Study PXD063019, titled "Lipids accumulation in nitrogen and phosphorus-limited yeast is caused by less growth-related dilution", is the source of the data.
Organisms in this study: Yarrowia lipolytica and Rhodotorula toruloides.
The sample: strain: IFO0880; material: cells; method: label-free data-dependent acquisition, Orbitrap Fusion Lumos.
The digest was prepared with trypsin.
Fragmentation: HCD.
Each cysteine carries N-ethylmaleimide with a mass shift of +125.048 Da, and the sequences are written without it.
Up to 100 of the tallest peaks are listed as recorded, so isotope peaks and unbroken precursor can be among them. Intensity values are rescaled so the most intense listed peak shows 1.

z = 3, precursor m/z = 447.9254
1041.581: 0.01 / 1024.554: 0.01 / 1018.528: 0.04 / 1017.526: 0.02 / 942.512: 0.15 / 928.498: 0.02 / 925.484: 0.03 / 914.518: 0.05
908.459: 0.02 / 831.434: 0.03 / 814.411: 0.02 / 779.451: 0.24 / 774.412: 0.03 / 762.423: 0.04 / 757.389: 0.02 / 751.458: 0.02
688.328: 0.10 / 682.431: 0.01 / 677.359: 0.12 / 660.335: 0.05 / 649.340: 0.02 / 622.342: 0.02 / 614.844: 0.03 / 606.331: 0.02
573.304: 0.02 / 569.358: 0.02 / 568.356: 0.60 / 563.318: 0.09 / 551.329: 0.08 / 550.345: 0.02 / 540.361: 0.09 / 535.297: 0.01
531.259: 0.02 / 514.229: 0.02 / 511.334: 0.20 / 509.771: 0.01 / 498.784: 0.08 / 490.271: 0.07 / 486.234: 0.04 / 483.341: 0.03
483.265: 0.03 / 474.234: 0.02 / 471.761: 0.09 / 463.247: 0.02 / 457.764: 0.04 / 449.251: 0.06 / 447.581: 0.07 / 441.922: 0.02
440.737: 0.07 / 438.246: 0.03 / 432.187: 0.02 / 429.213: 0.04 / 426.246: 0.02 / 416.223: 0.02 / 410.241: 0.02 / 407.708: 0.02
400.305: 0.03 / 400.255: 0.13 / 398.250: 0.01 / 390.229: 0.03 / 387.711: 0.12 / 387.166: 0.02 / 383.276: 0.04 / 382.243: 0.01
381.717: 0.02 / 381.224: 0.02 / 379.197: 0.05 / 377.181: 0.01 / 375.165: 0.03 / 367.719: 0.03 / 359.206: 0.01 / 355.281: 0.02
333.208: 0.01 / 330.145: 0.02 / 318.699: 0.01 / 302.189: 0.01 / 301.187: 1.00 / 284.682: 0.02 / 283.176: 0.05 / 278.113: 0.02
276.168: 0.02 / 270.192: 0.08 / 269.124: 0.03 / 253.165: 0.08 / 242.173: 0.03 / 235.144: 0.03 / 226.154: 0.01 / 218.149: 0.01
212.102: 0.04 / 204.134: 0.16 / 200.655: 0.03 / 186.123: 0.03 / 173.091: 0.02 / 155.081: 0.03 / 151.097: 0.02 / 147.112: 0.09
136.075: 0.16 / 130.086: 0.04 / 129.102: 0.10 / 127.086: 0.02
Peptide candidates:
1. IRIQGPNYVPGK (almost certain)
Monoisotopic mass: 1340.7565 Da
Precursor error: -1.6 ppm
Intensity explained: 80%
Cleavages seen: 11 of 11
Precursor neutral mass: 1340.754 Da
Residues whose order the peaks leave open: none
What each peak is: 301.187 (y3) | 568.356 (b5) | 779.451 (b7) | 511.334 (b4) | 204.134 (y2) | 136.075 (imm Y) | 942.512 (b8) | 400.255 (y4) | 677.359 (y6) | 387.711 (y7²⁺) | 129.102 (y1-H2O) | 147.112 (y1) | 563.318 (y5) | 471.761 (b8²⁺) | 540.361 (a5) | 253.165 (b2-NH3) | 551.329 (b5-NH3) | 270.192 (b2) | 660.335 (y6-NH3) | 379.197 (y7-NH3²⁺) | 283.176 (y3-H2O) | 914.518 (a8) | 383.276 (b3) | 130.086 (y1-NH3) | 762.423 (b7-NH3) | 212.102 (internal PN) | 155.081 (internal GP) | 831.434 (y8) | 483.341 (a4) | 925.484 (b8-NH3) | 375.165 (internal PNY) | 269.124 (internal GPN) | 186.123 (y2-H2O) | 774.412 (y7) | 390.229 (b7²⁺) | 614.844 (y11²⁺) | 127.086 (b2-NH3²⁺) | 284.682 (b5²⁺) | 432.187 (internal GPNY) | 550.345 (b5-H2O) | 355.281 (a3) | 569.358 (b5 iso1) | 463.247 (b8-NH3²⁺) | 276.168 (b5-NH3²⁺) | 814.411 (y8-NH3) | 151.097 (y3²⁺) | 407.708 (y8-NH3²⁺) | 474.234 (internal PNYV) | 606.331 (y11-NH3²⁺) | 441.922 (precursor-H2O³⁺) | 751.458 (a7) | 416.223 (y8²⁺) | 381.717 (b7-NH3²⁺) | 381.224 (b7-H2O²⁺) | 278.113 (internal NY) | 757.389 (y7-NH3) | 377.181 (internal NYV) | 398.250 (internal RIQ) | 1024.554 (b9-NH3) | 302.189 (y3 iso1) | 1041.581 (b9) | 382.243 (y4-H2O) | 333.208 (b6²⁺)